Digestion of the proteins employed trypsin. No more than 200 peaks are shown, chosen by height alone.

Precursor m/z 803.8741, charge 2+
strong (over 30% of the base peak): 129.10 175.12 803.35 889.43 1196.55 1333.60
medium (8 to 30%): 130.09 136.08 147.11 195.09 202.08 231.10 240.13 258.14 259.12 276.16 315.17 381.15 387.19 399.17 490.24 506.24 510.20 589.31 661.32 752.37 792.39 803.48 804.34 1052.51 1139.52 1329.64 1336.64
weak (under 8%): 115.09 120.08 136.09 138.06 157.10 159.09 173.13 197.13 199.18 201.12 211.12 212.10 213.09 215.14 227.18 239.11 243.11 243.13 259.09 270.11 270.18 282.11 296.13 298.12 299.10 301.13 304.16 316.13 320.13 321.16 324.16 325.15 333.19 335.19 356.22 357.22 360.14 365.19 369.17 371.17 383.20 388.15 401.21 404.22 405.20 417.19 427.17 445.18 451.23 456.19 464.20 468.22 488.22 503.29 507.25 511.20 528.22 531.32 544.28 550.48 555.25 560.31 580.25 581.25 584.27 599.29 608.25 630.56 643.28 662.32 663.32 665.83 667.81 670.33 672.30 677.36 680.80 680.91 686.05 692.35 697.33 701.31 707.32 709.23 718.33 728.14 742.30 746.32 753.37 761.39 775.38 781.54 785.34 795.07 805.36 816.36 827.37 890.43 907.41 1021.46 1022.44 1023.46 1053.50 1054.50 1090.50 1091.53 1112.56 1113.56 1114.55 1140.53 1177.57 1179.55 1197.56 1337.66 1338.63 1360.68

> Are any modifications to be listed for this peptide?
No modifications to list.

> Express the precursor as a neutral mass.
1605.734 Da, which is the difference m/z − 1.00728 multiplied by 2.

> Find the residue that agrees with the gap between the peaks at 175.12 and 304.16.
For a gap of 129.04, the match is glutamate (E), with residue mass 129.04.

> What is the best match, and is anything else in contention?
ATTHGSYHYVWER
How sure: firm

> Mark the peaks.
1196.55 y9, 175.12 y1, 1333.60 y10, 889.43 y6, 136.08 Y immonium, 1139.52 y8, 752.37 y5, 490.24 y3, 1052.51 y7, 589.31 y4, 304.16 y2, 1197.56 y9 13C, 159.09 W immonium, 753.37 y5 13C, 296.13 internal-THG, 555.25 b6, 718.33 b7, 468.22 b5, 643.28 b11-H2O 2+, 890.43 y6 13C, 1140.53 y8 13C

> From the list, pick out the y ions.
y1, y2, y3, y4, y5, y6, y7, y8, y9 and y10.

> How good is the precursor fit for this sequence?
Since the calculated m/z is 803.8735, the error works out to +0.8 ppm.